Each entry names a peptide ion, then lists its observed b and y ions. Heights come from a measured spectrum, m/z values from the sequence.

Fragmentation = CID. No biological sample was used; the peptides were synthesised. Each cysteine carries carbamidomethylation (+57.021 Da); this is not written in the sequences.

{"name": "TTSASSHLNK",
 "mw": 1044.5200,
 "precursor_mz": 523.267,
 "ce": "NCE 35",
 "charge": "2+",
 "ms2": [[203.103, 18, "b2"], [261.156, 12, "y2"], [290.135, 2, "b3"], [343.185, 1, "y6++"], [361.172, 1, "b4"], [374.240, 11, "y3"], [378.704, 3, "y7++"], [393.193, 3, "b8++"], [422.220, 54, "y8++"], [448.204, 8, "b5"], [450.215, 5, "b9++"], [472.743, 12, "y9++"], [511.299, 100, "y4"], [535.236, 4, "b6"], [598.331, 14, "y5"], [672.295, 8, "b7"], [685.363, 29, "y6"], [756.400, 16, "y7"], [785.379, 13, "b8"], [843.432, 54, "y8"], [899.422, 20, "b9"]]}

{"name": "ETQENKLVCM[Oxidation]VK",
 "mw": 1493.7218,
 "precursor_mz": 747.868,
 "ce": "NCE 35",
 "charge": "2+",
 "ms2": [[231.098, 1, "b2"], [246.181, 6, "y2"], [359.156, 5, "b3"], [383.204, 1, "y6++"], [393.217, 11, "y3"], [422.214, 1, "b7++"], [447.251, 1, "y7++"], [488.199, 7, "b4"], [504.272, 23, "y8++"], [553.247, 74, "y4"], [568.794, 4, "y9++"], [602.242, 11, "b5"], [625.281, 12, "b10++"], [632.823, 36, "y10++"], [652.316, 74, "y5"], [674.815, 13, "b11++"], [683.347, 90, "y11++"], [730.337, 100, "b6"], [765.400, 55, "y6"], [843.421, 24, "b7"], [893.495, 25, "y7"], [942.489, 45, "b8"], [1007.538, 48, "y8"], [1102.520, 8, "b9"], [1136.580, 24, "y9"], [1249.555, 9, "b10"], [1264.639, 3, "y10"], [1348.624, 13, "b11"], [1365.687, 1, "y11"]]}

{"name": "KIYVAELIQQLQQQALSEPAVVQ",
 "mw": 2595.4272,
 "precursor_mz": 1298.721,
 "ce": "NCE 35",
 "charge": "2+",
 "ms2": [[405.250, 3, "b3"], [416.250, 2, "y4"], [504.318, 5, "b4"], [513.303, 95, "y5"], [575.355, 7, "b5"], [642.346, 11, "y6"], [650.387, 3, "b11++"], [704.398, 14, "b6"], [714.417, 1, "b12++"], [729.378, 20, "y7"], [778.446, 2, "b13++"], [817.482, 26, "b7"], [842.462, 15, "y8"], [842.475, 15, "b14++"], [877.994, 6, "b15++"], [913.499, 20, "y9"], [930.566, 60, "b8"], [934.536, 5, "b16++"], [978.052, 7, "b17++"], [1041.557, 22, "y10"], [1042.573, 25, "b18++"], [1058.625, 37, "b9"], [1091.099, 3, "b19++"], [1126.618, 17, "b20++"], [1169.616, 39, "y11"], [1176.152, 90, "b21++"], [1186.683, 39, "b10"], [1225.686, 100, "b22++"], [1299.767, 4, "b11"], [1410.759, 14, "y13"], [1427.826, 34, "b12"], [1538.817, 11, "y14"], [1555.884, 30, "b13"], [1666.876, 29, "y15"], [1683.943, 30, "b14"], [1754.980, 36, "b15"], [1779.960, 5, "y16"], [1868.064, 57, "b16"], [1893.044, 3, "y17"], [1955.096, 28, "b17"]]}

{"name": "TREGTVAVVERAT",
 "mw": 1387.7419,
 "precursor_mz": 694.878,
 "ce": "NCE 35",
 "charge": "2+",
 "ms2": [[258.156, 7, "b2"], [347.204, 18, "y3"], [358.190, 1, "b7++"], [373.214, 1, "y7++"], [387.199, 7, "b3"], [407.725, 2, "b8++"], [444.220, 2, "b4"], [457.259, 1, "b9++"], [473.272, 1, "y9++"], [476.246, 6, "y4"], [521.780, 1, "b10++"], [545.268, 2, "b5"], [566.304, 1, "y11++"], [575.315, 20, "y5"], [599.831, 74, "b11++"], [635.349, 23, "b12++"], [644.336, 100, "b6"], [644.354, 100, "y12++"], [674.383, 15, "y6"], [715.373, 15, "b7"], [745.420, 30, "y7"], [814.442, 43, "b8"], [844.489, 16, "y8"], [913.510, 29, "b9"], [945.536, 6, "y9"], [1002.558, 27, "y10"], [1042.553, 43, "b10"], [1131.600, 32, "y11"], [1198.654, 1, "b11"], [1269.691, 1, "b12"], [1287.702, 1, "y12"]]}

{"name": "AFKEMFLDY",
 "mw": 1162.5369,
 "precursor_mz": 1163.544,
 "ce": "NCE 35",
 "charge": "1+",
 "ms2": [[347.208, 1, "b3"], [410.192, 1, "y3"], [476.250, 10, "b4"], [557.261, 2, "y4"], [607.291, 19, "b5"], [688.301, 2, "y5"], [754.359, 37, "b6"], [817.344, 4, "y6"], [867.443, 81, "b7"], [945.439, 17, "y7"], [982.470, 100, "b8"], [1092.507, 1, "y8"]]}

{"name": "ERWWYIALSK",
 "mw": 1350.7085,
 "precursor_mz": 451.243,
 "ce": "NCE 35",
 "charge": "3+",
 "ms2": [[147.113, 1, "y1"], [174.118, 1, "y3++"], [209.637, 5, "y4++"], [234.145, 6, "y2"], [266.179, 19, "y5++"], [286.151, 1, "b2"], [329.658, 6, "b4++"], [347.229, 41, "y3"], [347.710, 41, "y6++"], [411.190, 22, "b5++"], [418.266, 100, "y4"], [440.750, 2, "y7++"], [467.732, 28, "b6++"], [472.230, 1, "b3"], [503.251, 14, "b7++"], [531.350, 71, "y5"], [533.790, 3, "y8++"], [559.793, 3, "b8++"], [603.309, 2, "b9++"], [611.840, 2, "y9++"], [658.310, 9, "b4"], [694.413, 16, "y6"], [821.373, 15, "b5"], [934.457, 1, "b6"], [1005.494, 1, "b7"]]}

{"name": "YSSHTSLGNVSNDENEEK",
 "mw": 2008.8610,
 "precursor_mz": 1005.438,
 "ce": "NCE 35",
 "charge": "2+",
 "ms2": [[338.135, 1, "b3"], [405.198, 1, "y3"], [474.215, 1, "b9++"], [475.194, 6, "b4"], [519.241, 8, "y4"], [532.231, 1, "y9++"], [567.265, 1, "b11++"], [576.241, 14, "b5"], [624.286, 1, "b12++"], [648.284, 25, "y5"], [663.273, 7, "b6"], [674.305, 1, "y12++"], [717.821, 1, "y13++"], [746.321, 2, "b14++"], [763.310, 11, "y6"], [768.345, 1, "y14++"], [776.357, 25, "b7"], [803.342, 1, "b15++"], [833.379, 9, "b8"], [836.874, 23, "y15++"], [867.864, 3, "b16++"], [877.353, 18, "y7"], [880.390, 24, "y16++"], [923.906, 10, "y17++"], [932.385, 9, "b17++"], [947.422, 24, "b9"], [964.385, 74, "y8"], [1046.490, 51, "b10"], [1063.454, 22, "y9"], [1133.522, 9, "b11"], [1177.497, 19, "y10"], [1234.518, 100, "y11"], [1247.565, 10, "b12"], [1347.602, 31, "y12"], [1362.592, 27, "b13"], [1434.634, 56, "y13"], [1491.635, 15, "b14"], [1535.682, 38, "y14"], [1605.678, 6, "b15"], [1672.741, 1, "y15"], [1734.720, 14, "b16"], [1759.773, 1, "y16"], [1846.805, 1, "y17"], [1863.763, 5, "b17"]]}

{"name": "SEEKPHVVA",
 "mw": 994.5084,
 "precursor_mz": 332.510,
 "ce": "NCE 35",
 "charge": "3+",
 "ms2": [[189.123, 10, "y2"], [213.129, 1, "y4++"], [217.082, 17, "b2"], [237.613, 1, "b4++"], [286.140, 1, "b5++"], [288.192, 2, "y3"], [325.703, 1, "y6++"], [346.124, 3, "b3"], [354.669, 1, "b6++"], [390.224, 40, "y7++"], [404.203, 25, "b7++"], [425.251, 1, "y4"], [453.738, 100, "b8++"], [454.745, 9, "y8++"], [474.219, 1, "b4"], [522.303, 1, "y5"], [708.331, 1, "b6"]]}

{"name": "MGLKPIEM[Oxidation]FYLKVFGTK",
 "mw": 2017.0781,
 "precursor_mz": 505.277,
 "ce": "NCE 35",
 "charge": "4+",
 "ms2": [[147.113, 1, "y1"], [153.095, 1, "y3++"], [189.069, 6, "b2"], [226.629, 2, "y4++"], [227.143, 1, "y6+++"], [248.160, 1, "y2"], [264.154, 1, "b5++"], [264.837, 1, "y7+++"], [302.153, 2, "b3"], [305.182, 3, "y3"], [319.192, 1, "y8+++"], [320.696, 1, "b6++"], [340.211, 3, "y6++"], [368.215, 2, "y9+++"], [385.217, 3, "b7++"], [396.753, 3, "y7++"], [417.227, 5, "y10+++"], [430.248, 3, "b4"], [452.250, 8, "y4"], [458.735, 4, "b8++"], [460.241, 5, "y11+++"], [478.284, 12, "y8++"], [489.929, 62, "b12+++"], [497.935, 3, "y12+++"], [522.952, 1, "b13+++"], [527.301, 1, "b5"], [532.269, 3, "b9++"], [551.818, 17, "y9++"], [590.982, 1, "b15+++"], [613.801, 1, "b10++"], [624.665, 3, "b16+++"], [625.336, 17, "y10++"], [640.385, 4, "b6"], [679.414, 5, "y6"], [689.857, 8, "y11++"], [769.428, 2, "b7"], [783.925, 3, "b13++"], [792.498, 3, "y7"], [794.926, 100, "y13++"], [858.973, 4, "y14++"], [916.463, 1, "b8"], [936.494, 1, "b16++"], [955.561, 1, "y8"], [1063.531, 1, "b9"], [1102.630, 1, "y9"], [1226.595, 1, "b10"], [1339.679, 1, "b11"]]}

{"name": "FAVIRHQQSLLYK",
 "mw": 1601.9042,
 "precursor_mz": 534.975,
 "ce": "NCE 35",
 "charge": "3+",
 "ms2": [[212.134, 1, "y3++"], [219.113, 9, "b2"], [294.187, 1, "b5++"], [310.176, 3, "y2"], [312.192, 1, "y5++"], [318.181, 3, "b3"], [362.716, 1, "b6++"], [376.221, 1, "y6++"], [423.260, 2, "y3"], [426.746, 4, "b7++"], [431.265, 6, "b4"], [440.250, 2, "y7++"], [490.775, 2, "b8++"], [508.780, 3, "y8++"], [536.344, 1, "y4"], [586.830, 11, "y9++"], [587.366, 11, "b5"], [590.833, 6, "b10++"], [623.376, 3, "y5"], [643.372, 43, "y10++"], [647.375, 16, "b11++"], [692.907, 100, "y11++"], [724.425, 4, "b6"], [728.425, 37, "y12++"], [728.907, 37, "b12++"], [751.435, 3, "y6"], [852.484, 1, "b7"], [879.493, 1, "y7"], [980.542, 1, "b8"], [1016.552, 1, "y8"], [1067.574, 1, "b9"], [1172.653, 1, "y9"], [1180.659, 1, "b10"], [1293.743, 1, "b11"]]}

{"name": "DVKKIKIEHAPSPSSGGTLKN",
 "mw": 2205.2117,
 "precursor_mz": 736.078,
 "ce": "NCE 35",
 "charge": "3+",
 "ms2": [[215.103, 2, "b2"], [236.150, 1, "b4++"], [238.147, 1, "y4++"], [261.156, 4, "y2"], [295.169, 2, "y6++"], [343.198, 2, "b3"], [374.240, 2, "y3"], [382.201, 1, "y8++"], [413.281, 1, "b7++"], [430.727, 8, "y9++"], [471.293, 6, "b4"], [474.243, 2, "y10++"], [475.287, 19, "y4"], [522.770, 24, "y11++"], [532.309, 4, "y5"], [546.332, 13, "b9++"], [558.288, 12, "y12++"], [581.851, 71, "b10++"], [584.377, 13, "b5"], [589.330, 7, "y6"], [626.818, 12, "y13++"], [673.893, 23, "b12++"], [676.362, 12, "y7"], [691.339, 10, "y14++"], [712.472, 8, "b6"], [763.394, 4, "y8"], [809.452, 6, "b15++"], [811.928, 8, "y16++"], [825.556, 10, "b7"], [837.962, 8, "b16++"], [860.447, 32, "y9"], [866.473, 21, "b17++"], [868.471, 26, "y17++"], [916.997, 21, "b18++"], [932.518, 32, "y18++"], [947.479, 9, "y10"], [954.598, 7, "b8"], [973.539, 100, "b19++"], [996.565, 10, "y19++"], [1037.586, 15, "b20++"], [1044.532, 97, "y11"], [1091.657, 7, "b9"], [1115.569, 11, "y12"], [1162.694, 19, "b10"], [1252.628, 2, "y13"], [1259.747, 1, "b11"], [1346.779, 1, "b12"], [1381.671, 1, "y14"], [1494.755, 1, "y15"]]}

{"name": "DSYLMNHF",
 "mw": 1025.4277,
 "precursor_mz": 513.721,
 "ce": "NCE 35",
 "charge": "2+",
 "ms2": [[166.086, 20, "y1"], [203.066, 9, "b2"], [303.145, 6, "y2"], [331.160, 3, "y5++"], [366.130, 31, "b3"], [412.692, 37, "y6++"], [417.188, 40, "y3"], [431.182, 24, "b7++"], [456.208, 12, "y7++"], [479.214, 48, "b4"], [548.229, 100, "y4"], [610.254, 17, "b5"], [661.313, 75, "y5"], [724.297, 2, "b6"], [824.376, 36, "y6"], [861.356, 47, "b7"], [911.408, 1, "y7"]]}

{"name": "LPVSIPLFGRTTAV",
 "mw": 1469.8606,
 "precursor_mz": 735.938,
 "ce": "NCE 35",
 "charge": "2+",
 "ms2": [[211.144, 1, "b2"], [290.171, 1, "y3"], [310.213, 2, "b3"], [376.208, 3, "y7++"], [391.219, 1, "y4"], [397.245, 6, "b4"], [432.751, 1, "y8++"], [481.277, 2, "y9++"], [510.329, 12, "b5"], [547.320, 2, "y5"], [581.335, 1, "y11++"], [591.356, 1, "b11++"], [604.341, 11, "y6"], [607.381, 1, "b6"], [630.869, 2, "y12++"], [641.880, 8, "b12++"], [677.398, 5, "b13++"], [679.396, 11, "y13++"], [720.465, 2, "b7"], [751.410, 5, "y7"], [864.494, 2, "y8"], [867.534, 2, "b8"], [924.555, 2, "b9"], [961.547, 100, "y9"], [1074.631, 4, "y10"], [1080.656, 1, "b10"], [1161.663, 7, "y11"], [1181.704, 1, "b11"], [1260.731, 2, "y12"], [1282.752, 1, "b12"], [1353.789, 1, "b13"], [1357.784, 1, "y13"]]}